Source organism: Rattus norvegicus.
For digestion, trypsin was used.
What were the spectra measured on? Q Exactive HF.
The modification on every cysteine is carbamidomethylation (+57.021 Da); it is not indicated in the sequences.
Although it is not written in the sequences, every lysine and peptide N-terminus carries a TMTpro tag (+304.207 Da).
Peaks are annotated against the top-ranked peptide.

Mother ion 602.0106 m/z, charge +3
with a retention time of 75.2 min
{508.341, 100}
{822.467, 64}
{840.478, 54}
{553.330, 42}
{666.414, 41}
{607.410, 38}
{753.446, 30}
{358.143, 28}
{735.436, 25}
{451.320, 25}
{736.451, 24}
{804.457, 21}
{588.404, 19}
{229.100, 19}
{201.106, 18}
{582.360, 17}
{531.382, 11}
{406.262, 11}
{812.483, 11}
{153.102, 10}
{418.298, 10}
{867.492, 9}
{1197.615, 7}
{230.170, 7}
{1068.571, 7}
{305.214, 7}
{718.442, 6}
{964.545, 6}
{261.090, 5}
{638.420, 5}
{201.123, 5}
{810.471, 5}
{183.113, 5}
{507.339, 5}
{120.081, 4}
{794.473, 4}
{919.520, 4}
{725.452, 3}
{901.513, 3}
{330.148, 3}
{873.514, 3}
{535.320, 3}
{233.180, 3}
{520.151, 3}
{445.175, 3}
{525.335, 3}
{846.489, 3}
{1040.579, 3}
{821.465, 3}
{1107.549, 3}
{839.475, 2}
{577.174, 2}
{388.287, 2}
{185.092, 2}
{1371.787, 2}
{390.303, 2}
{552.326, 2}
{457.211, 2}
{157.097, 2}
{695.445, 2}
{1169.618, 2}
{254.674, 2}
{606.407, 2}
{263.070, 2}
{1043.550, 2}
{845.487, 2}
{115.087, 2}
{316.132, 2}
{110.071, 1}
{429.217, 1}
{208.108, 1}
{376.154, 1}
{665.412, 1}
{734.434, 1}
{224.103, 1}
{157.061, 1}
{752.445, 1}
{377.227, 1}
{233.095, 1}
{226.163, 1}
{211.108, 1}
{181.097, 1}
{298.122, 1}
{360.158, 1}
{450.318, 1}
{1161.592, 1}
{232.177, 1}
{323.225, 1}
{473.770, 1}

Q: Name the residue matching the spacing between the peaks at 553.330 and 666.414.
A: They sit 113.084 apart, and that matches leucine or isoleucine (L/I) (residue mass 113.084).

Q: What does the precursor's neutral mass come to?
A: The calculation (m/z − 1.00728) × 3 returns 1803.010 Da.

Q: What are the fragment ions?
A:
451.320  y1
226.163  y1 2+
508.341  y2
254.674  y2 2+
607.410  y3
736.451  y4
867.492  y5
964.545  y6
406.262  b1
553.330  b2
666.414  b3
753.446  b4
840.478  b5
1068.571  b7
1197.615  b8
718.442  y4-H2O
473.770  y6-H2O 2+
535.320  b2-H2O
735.436  b4-H2O
822.467  b5-H2O
919.520  b6-H2O
525.335  a2
638.420  a3
725.452  a4
812.483  a5
1040.579  a7
1169.618  a8
157.097  VG internal
183.113  LS-H2O internal
185.092  SP internal
201.106  PM-CO internal
201.123  LS internal
229.100  PM internal
233.095  ME-CO internal
261.090  ME internal
298.122  SPM-H2O internal
316.132  SPM internal
358.143  PME internal
360.158  MEV internal
445.175  SPME internal
457.211  PMEV internal
120.081  imm(F)
305.214  cleaved tag

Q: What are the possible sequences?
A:
1) TFLSSPMEVGK (99%)

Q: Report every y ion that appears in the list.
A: y1, y2, y3, y4, y5 and y6.

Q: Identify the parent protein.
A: Rap guanine nucleotide exchange factor 2 (Rapgef2, F1M386), residues 304 to 314.

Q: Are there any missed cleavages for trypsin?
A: No, none.